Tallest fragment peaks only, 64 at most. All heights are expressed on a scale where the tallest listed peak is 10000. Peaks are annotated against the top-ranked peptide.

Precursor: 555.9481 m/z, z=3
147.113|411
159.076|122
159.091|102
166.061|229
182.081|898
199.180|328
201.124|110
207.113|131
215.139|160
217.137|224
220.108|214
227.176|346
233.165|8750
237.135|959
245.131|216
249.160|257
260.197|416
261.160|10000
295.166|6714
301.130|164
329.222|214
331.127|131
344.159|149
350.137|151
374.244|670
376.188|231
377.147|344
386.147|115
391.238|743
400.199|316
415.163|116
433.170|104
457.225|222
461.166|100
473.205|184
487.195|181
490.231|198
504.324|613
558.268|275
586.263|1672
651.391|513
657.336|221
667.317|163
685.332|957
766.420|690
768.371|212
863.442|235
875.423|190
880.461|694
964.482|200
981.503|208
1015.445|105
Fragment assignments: y_1+ (147.113), y_2+ (260.197), y_3+ (391.238), y_4+ (504.324), y_5+ (651.391), y_6+ (766.420), y_7+ (880.461), y_8+ (981.503), b_2+ (237.135), b_3+ (400.199), b_4+ (457.225), b_5+ (586.263), b_6+ (685.332), b_9+ (1015.445), y_7-NH3+ (863.442), y_8-NH3+ (964.482), b_4-H2O++ (220.108), b_6-H2O+ (667.317), b_7-H2O+ (768.371), a_5+ (558.268), a_6+ (657.336), int(TND) (331.127), int(YGE) (350.137), int(DFI) (376.188), int(NDF) (377.147), int(HYGE) (487.195), int(NDFI) (490.231)
What it could be:
- VHYGEVTNDFIMLK (0.99)
Elemental formula: C76H116N18O22S | Calculated mass: 1664.8232 Da | Matched intensity: 27%

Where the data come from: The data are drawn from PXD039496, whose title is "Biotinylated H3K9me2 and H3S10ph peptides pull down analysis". Sample origin: Mus musculus. The sample: strain: EGFP-SSC cell line; material: spermatogonial stem cell lysate; time: 48 h differentiation co-culture; extract: biotin-streptavidin peptide pull-down, on-bead digest. Protease for the digest: trypsin. Data were collected on Orbitrap Fusion Lumos. Multiply charged fragments may be listed at their singly charged m/z, since the data were charge-deconvoluted.